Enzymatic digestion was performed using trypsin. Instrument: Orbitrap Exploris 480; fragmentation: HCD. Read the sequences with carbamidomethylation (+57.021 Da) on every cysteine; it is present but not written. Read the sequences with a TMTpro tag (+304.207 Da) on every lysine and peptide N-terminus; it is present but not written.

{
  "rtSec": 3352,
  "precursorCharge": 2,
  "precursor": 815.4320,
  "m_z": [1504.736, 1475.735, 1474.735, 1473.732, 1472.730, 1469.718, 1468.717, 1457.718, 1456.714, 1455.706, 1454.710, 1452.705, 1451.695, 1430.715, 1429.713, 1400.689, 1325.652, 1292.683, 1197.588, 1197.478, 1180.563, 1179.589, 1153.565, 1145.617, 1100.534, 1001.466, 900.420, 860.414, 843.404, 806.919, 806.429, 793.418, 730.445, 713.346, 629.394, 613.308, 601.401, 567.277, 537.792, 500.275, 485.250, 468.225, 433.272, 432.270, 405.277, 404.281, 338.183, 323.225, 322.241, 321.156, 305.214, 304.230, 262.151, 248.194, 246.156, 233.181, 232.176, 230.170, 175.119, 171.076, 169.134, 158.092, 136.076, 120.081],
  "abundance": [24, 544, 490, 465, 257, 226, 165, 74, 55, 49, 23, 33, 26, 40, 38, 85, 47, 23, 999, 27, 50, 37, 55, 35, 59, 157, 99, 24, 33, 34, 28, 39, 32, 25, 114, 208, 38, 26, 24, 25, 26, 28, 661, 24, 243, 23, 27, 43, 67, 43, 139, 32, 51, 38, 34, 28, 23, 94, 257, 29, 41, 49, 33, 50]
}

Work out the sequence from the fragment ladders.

A neutral mass of 1628.849 Da follows from the precursor at m/z 815.4320 with charge 2+.

The y series is read from the C-terminus and starts from water plus a proton (19.018):
y1 175.119: +156.101 = R
y2 338.183: +163.064 = Y
y3 485.250: +147.067 = F
y? 613.308: +128.058 = a gap that could be Q, or A + G
y? 843.404: +230.096 = a gap that could be E + T, or M + V
y? 900.420: +57.016 = G
y? 1001.466: +101.046 = T
y? 1100.534: +99.068 = V
y? 1197.588: +97.054 = P
From the final y ion to the whole peptide (MH+): 432.27 = Q with the terminal +304.21

Take a proton (1.007) as the start and read the b series from the N-terminus:
b1 433.272: +432.265 = Q with the terminal +304.21
b3 629.394: +196.122 = a gap that could be P + V
b4 730.445: +101.051 = T
b? 1145.617: +415.172 = a gap, not read here
b? 1292.683: +147.066 = F
Gap between the last b ion and the whole peptide (MH+, less water): 319.16 = a gap that could be R + Y

Sequence with mass gaps: QPVTG<230.096><128.058>FYR.

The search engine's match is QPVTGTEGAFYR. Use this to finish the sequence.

TE weighs 230.090, for the gap of 230.096.
GA weighs 128.059, for the gap of 128.058.
Its calculated mass is 1628.848 Da, and the precursor gives 1628.849.

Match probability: 0.99
Fragment matches: 1197.588 y11 | 433.272 b1 | 175.119 y1 | 405.277 a1 | 613.308 y5 | 1001.466 y9 | 305.214 intact tag | 629.394 b3 | 900.420 y8 | 1100.534 y10 | 1180.563 y11-NH3 | 120.081 immonium F | 158.092 y1-NH3 | 321.156 y2-NH3 | 601.401 a3 | 1145.617 b9 | 806.919 p-NH3 2+ | 843.404 y7 | 136.076 immonium Y | 730.445 b4 | 468.225 y3-NH3 | 806.429 p-H2O 2+ | 338.183 y2 | 485.250 y3 | 1292.683 b10